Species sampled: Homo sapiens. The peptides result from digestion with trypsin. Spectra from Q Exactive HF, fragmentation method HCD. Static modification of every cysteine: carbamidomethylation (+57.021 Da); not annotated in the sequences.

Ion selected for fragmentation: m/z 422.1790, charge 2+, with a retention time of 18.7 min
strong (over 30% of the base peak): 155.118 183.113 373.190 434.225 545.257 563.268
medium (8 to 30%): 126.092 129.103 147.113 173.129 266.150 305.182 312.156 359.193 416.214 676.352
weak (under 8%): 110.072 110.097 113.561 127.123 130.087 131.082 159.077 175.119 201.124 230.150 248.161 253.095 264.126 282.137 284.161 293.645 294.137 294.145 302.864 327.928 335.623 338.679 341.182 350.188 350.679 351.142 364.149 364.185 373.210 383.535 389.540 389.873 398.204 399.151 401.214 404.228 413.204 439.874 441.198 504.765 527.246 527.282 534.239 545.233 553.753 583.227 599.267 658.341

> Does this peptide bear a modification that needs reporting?
Yes, report phosphorylation on S1.

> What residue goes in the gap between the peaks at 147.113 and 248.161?
That is a gap of 101.048, so it matches threonine (T) (residue mass 101.048).

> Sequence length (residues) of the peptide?
Its length is 7 residues.

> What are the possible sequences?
{"S[+79.9663]LEEGTK": "secure"}

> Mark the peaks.
ion	m/z
y1	147.113
y2	248.161
y3	305.182
y4	434.225
y5	563.268
y5(2+)	282.137
y6	676.352
y6(2+)	338.679
y1-H2O	129.103
y1-NH3	130.087
y2-H2O	230.150
y4-H2O	416.214
y5-H2O	545.257
y6-H2O	658.341
b2-H3PO4	183.113
b3-H3PO4	312.156
b4-H3PO4	441.198
b6-H3PO4	599.267
a2	253.095
precursor-H3PO4(2+)	373.190
int(GT-CO)	131.082
int(GT)	159.077

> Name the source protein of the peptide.
Beta-adducin (ADD2, P35612), residues 621 to 627 (other genes whose proteins hold it: 1).

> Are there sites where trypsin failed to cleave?
No missed sites.

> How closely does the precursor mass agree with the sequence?
We calculate m/z 422.1784, so the error is +1.4 ppm.

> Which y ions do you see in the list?
y1, y2, y3, y4, y5 and y6.